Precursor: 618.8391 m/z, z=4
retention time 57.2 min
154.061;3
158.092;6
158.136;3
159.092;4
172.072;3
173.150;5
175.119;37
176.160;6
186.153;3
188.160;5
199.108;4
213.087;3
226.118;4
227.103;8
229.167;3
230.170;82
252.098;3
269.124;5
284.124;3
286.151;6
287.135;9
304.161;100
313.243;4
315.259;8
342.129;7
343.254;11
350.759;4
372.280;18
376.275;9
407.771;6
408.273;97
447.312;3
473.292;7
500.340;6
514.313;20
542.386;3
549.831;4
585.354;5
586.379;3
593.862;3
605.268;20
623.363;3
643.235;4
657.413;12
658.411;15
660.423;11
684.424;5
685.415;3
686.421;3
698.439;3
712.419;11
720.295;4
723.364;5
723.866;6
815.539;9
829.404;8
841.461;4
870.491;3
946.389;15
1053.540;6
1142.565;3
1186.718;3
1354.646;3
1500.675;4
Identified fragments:
  304.161 y2+
  408.273 b3++
  230.170 cleaved tag
  175.119 y1+
  514.313 b5++
  605.268 y4+
  946.389 y7+
  343.254 b1+
  712.419 internal PDAAK(+229.16)
  815.539 b3+
  287.135 y2-NH3+
  315.259 a1+
  829.404 y12++
  227.103 internal PE
  342.129 internal PED
  473.292 internal K(+229.16)D
  158.092 y1-NH3+
  286.151 y2-H2O+
  723.866 y10++ 13C
  500.340 internal AAK(+229.16)
  723.364 y10++
  585.354 b7++
  159.092 imm W
  720.295 y5+
  350.759 b2++
  199.108 internal PE-CO
  643.235 internal PEDWD
  549.831 b6++
  284.124 internal PDA
  213.087 internal DP
  623.363 b11+++
Ranked matches:
1) (+229.16)-IK(+229.16)DPDAAK(+229.16)PEDWDER (99%)
Molecular formula: C101[13C]12H177N24[15N]3O34; Bonds covered: 11 of 14; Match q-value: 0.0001; Protein: Calreticulin (Calr, P14211); Organism: Mus musculus

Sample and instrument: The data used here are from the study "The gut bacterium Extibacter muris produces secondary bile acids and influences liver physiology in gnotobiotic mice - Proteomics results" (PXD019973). Sample organism: Mus musculus. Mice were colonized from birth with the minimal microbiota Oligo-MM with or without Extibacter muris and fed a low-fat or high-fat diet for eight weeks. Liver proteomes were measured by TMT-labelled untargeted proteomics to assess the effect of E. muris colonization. Experimental condition: material: liver. Digestion: trypsin. Spectrometer: Q Exactive HF.